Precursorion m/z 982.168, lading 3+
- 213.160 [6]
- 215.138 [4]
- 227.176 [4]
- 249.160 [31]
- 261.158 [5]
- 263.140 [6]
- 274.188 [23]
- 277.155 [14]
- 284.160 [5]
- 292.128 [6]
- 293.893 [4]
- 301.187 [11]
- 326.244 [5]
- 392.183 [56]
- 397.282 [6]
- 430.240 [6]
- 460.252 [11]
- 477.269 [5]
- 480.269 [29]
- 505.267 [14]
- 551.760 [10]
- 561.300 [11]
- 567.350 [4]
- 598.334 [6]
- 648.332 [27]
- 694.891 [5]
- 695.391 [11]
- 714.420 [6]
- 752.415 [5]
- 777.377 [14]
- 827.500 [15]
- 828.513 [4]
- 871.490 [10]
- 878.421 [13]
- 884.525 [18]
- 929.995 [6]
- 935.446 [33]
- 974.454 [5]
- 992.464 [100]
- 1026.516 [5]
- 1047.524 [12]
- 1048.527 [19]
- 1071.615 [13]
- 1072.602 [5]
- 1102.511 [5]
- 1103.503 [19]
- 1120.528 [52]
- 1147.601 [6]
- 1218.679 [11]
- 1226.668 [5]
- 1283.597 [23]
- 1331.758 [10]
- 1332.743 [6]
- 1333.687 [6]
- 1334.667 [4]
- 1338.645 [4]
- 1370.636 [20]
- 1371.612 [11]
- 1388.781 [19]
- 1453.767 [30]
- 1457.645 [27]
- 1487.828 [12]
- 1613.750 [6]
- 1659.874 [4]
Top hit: YIDLPVKLEFLGVSSYQGGTESTGEVR
Reliability: 99%
Modified residues: none
Elemental formula: C132H206N32O44
Matched intensity: 68%
Protein: Hypoxanthine phosphoribosyltransferase (hpt, Q1D299)
Protein positions: 56-82
Protein's organism: Myxococcus xanthus
Measured neutral mass: 2943.482 Da
Identified fragments:
249.160: a2
261.158: internal FL
274.188: y2
277.155: b2
292.128: internal YQ
392.183: b3
460.252: y4
477.269: a4
505.267: b4
551.760: y11-H2O++
561.300: y5
567.350: internal PVKLE
648.332: y6
694.891: b12++
714.420: internal PVKLEF
777.377: y7
878.421: y8
935.446: y9
974.454: y10-H2O
992.464: y10
1071.615: b9
1102.511: y11-H2O
1103.503: y11-NH3
1120.528: y11
1218.679: b10
1283.597: y12
1331.758: b11
1334.667: y25++
1370.636: y13
1388.781: b12
1457.645: y14
1613.750: y16

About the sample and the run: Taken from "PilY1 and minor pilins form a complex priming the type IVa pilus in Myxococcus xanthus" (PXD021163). Organism(s): Myxococcus xanthus DK 1622. Conditions of this sample: strain: DK1622 derivative. Digestion: trypsin. The instrument in this experiment was Q Exactive.